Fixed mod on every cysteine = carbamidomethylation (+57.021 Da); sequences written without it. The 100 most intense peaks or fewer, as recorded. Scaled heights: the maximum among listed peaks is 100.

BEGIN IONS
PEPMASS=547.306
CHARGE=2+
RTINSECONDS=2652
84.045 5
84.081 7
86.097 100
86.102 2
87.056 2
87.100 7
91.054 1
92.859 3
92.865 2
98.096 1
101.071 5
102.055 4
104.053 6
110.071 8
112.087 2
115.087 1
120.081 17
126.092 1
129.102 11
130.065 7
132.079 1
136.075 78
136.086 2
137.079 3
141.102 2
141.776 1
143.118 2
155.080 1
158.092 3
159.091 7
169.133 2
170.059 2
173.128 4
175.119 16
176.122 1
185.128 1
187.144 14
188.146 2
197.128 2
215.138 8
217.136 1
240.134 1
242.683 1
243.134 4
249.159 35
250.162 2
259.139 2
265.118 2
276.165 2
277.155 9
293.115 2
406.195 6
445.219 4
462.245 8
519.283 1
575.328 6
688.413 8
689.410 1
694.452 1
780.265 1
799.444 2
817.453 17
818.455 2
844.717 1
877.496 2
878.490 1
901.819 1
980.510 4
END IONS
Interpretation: LYELIWTR, high
PTMs: none | Theoretical neutral mass: 1092.5968 Da
Ion assignments: 86.097 imm(L/I) | 136.075 imm(Y) | 249.159 a2+ | 817.453 y6+ | 175.119 y1+ | 277.155 b2+ | 215.138 internal-EL-CO | 688.413 y5+ | 462.245 y3+ | 159.091 imm(W) | 87.100 imm(L/I) iso1 | 575.328 y4+ | 406.195 b3+ | 84.045 imm(E-H2O) | 445.219 y3-NH3+ | 102.055 imm(E) | 980.510 y7+ | 243.134 internal-EL | 137.079 imm(Y) iso1 | 158.092 y1-NH3+ | 250.162 a2+ iso1 | 818.455 y6+ iso1 | 112.087 imm(R-NH3) | 265.118 internal-YE-CO | 799.444 y6-H2O+ | 293.115 internal-YE | 259.139 b2-H2O+ | 276.165 y2+ | 176.122 y1+ iso1 | 519.283 b4+

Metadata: The sample: organism: bioreactor microbial community (Methylocystis, Pseudoxanthomonas, Meiothermus); treatment: methane with selenate as electron acceptor. The sample was digested using trypsin. These are HCD spectra acquired on Q Exactive Plus.